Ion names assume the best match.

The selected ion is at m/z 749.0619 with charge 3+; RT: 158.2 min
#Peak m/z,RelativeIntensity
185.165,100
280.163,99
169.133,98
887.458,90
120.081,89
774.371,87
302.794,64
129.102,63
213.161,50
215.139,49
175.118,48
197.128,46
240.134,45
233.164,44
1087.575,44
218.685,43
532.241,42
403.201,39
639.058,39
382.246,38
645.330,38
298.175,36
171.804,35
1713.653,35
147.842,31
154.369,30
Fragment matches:
175.118,y1+ +R
403.201,y3+ +NN
532.241,y4+ +E
645.330,y5+ +I
774.371,y6+ +E
887.458,y7+ +I
1087.575,y9+ +TV
233.164,a2+
280.163,int. SIP-H2O
298.175,int. SIP
120.081,immonium F
Possible identities:
#1 IFTEDGVSIPVTVIEIENNR | 90%
Intensity explained: 46%
Bonds covered: 7 of 19

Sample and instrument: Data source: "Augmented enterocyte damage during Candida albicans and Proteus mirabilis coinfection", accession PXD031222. Species in the dataset: Candida albicans and Proteus mirabilis HI4320. Sample conditions: strain: HI4320; medium: KBM cell culture medium; treatment: none (unconditioned medium); time: 5 h. For digestion, trypsin was used. MS instrument: Q Exactive HF.